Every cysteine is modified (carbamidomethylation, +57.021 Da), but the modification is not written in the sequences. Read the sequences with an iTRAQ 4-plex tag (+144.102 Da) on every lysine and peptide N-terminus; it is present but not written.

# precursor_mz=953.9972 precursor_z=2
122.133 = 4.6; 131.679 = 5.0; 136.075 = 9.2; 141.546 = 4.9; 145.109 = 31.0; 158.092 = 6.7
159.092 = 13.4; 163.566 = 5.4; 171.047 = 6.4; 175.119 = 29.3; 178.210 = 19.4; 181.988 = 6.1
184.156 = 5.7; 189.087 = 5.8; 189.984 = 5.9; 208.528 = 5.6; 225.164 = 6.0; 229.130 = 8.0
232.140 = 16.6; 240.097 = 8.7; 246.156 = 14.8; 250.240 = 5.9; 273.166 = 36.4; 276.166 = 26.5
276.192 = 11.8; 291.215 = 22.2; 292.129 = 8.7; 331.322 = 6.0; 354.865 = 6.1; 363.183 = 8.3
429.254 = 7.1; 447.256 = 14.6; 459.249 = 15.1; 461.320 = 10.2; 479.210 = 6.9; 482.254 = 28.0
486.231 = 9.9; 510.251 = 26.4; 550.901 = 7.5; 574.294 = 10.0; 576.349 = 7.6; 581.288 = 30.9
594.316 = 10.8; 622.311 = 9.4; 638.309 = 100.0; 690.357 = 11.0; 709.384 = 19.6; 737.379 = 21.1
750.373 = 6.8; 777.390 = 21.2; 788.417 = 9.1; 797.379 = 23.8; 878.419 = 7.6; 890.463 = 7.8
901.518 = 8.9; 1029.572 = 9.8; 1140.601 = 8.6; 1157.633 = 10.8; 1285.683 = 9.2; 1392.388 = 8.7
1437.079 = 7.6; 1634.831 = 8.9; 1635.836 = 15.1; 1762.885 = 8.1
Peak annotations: 136.075 [imm. Y]; 145.109 [whole tag]; 158.092 [y1-NH3]; 159.092 [imm. W]; 175.119 [y1]; 229.130 [y2-NH3]; 246.156 [y2]; 273.166 [b1]; 459.249 [b2]; 486.231 [y4-NH3]; 574.294 [y5]; 594.316 [a3]; 622.311 [b3]; 750.373 [b4]; 788.417 [y7]; 878.419 [b5]; 901.518 [y8]; 1029.572 [y9]; 1140.601 [y10-NH3]; 1157.633 [y10]; 1285.683 [y11]; 1634.831 [y13]; 1635.836 [y13 iso1]
Ranking:
1. QWYQQQLTLAQEAR (0.99)
Monoisotopic mass: 1905.9819 Da; Precursor error: -1.1 ppm; Explained intensity: 34%; Protein match: Golgin subfamily A member 3 (Golga3, P55937); Position in protein: 572-585; Species: Mus musculus; Precursor neutral mass: 1905.980 Da

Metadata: Biological source: Mus musculus. Experimental condition: material: sperm; itraq mix: Cmtm4 knockout and wild type. Peptides were generated by digestion with trypsin. Analysis was carried out on Q Exactive.